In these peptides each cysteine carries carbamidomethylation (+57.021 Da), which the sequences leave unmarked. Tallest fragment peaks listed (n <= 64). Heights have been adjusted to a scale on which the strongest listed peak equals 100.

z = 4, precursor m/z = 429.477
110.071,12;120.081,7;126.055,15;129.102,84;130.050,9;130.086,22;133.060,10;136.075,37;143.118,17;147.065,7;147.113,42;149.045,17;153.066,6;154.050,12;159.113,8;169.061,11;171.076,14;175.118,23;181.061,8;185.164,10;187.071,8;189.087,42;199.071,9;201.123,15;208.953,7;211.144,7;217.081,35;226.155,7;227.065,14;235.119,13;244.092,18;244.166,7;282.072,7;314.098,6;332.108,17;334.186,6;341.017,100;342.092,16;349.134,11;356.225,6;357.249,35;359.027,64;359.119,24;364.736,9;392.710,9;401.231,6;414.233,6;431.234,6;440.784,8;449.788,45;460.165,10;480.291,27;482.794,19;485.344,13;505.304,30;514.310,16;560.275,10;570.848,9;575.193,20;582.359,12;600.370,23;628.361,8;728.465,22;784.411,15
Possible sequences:
1. SEDQDLQ(deam)GLKDKPLK [almost certain]
Modifications: deamidation on Q7 | Taxon: Homo sapiens
Peak annotations: 147.113 is y1, 357.249 is y3, 485.344 is y4, 600.370 is y5, 728.465 is y6, 364.736 is y6^2, 449.788 is y8^2, 514.310 is y9^2, 570.848 is y10^2, 628.361 is y11^2, 217.081 is b2, 332.108 is b3, 460.165 is b4, 575.193 is b5, 129.102 is y1-H2O, 130.086 is y1-NH3, 582.359 is y5-H2O, 356.225 is y6-NH3^2, 440.784 is y8-H2O^2, 505.304 is y9-H2O^2, 199.071 is b2-H2O, 314.098 is b3-H2O, 189.087 is a2, 359.119 is internal DQD, 414.233 is internal GLKD

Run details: The sample was sourced from Homo sapiens. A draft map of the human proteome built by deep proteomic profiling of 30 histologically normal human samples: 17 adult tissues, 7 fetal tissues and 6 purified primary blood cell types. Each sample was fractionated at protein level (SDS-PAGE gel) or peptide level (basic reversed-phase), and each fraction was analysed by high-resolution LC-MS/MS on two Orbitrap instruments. Experimental condition: clinical group: histologically normal; time: adult; material: ovary; extract: basic reversed-phase peptide fractionation; method: basic reversed-phase fractionation, LTQ Orbitrap Elite; fraction: 14. Proteolytic enzyme: trypsin. Note that fragmentation was by HCD.